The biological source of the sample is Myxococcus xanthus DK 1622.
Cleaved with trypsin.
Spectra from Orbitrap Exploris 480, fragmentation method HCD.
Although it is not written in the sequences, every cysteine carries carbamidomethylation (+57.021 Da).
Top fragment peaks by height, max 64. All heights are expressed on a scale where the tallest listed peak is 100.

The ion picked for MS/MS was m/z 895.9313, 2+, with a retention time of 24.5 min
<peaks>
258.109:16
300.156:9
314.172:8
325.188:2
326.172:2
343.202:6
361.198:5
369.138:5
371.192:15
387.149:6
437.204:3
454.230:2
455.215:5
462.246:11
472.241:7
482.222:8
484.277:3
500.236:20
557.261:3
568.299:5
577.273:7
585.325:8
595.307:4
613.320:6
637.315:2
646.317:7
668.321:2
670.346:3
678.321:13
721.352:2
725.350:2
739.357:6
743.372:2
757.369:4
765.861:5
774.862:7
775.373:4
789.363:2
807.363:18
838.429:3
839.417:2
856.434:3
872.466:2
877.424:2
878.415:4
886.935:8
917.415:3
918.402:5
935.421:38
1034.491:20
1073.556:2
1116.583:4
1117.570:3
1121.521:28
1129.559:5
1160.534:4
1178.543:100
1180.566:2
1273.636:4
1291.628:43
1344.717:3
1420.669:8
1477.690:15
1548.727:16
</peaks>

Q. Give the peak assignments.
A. 361.198 [y2]; 462.246 [y3]; 577.273 [y4]; 678.321 [y5]; 807.363 [y6]; 935.421 [y7]; 1034.491 [y8]; 1121.521 [y9]; 1178.543 [y10]; 1291.628 [y11]; 646.317 [y11^2+]; 1420.669 [y12]; 1477.690 [y13]; 1548.727 [y14]; 774.862 [y14^2+]; 314.172 [b3]; 371.192 [b4]; 500.236 [b5]; 613.320 [b6]; 670.346 [b7]; 757.369 [b8]; 856.434 [b9]; 917.415 [y7-H2O]; 918.402 [y7-NH3]; 1160.534 [y10-H2O]; 637.315 [y11-H2O^2+]; 765.861 [y14-H2O^2+]; 482.222 [b5-H2O]; 595.307 [b6-H2O]; 838.429 [b9-H2O]; 472.241 [a5]; 585.325 [a6]; 258.109 [internal-QE]; 300.156 [internal-GEL]; 387.149 [internal-EAGE]

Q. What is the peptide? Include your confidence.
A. LEAGELGSVQETDTWR
Probability correct: 0.99

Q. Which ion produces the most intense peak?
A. At m/z 1178.543: y10, corresponding to the last 10 residues (GSVQETDTWR), charge 1+.

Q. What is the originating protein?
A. Lipoprotein (MXAN_6225, Q1CZ17), residues 281 to 296.

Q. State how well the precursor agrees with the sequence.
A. The calculated m/z is 895.9314, so the error is -0.1 ppm.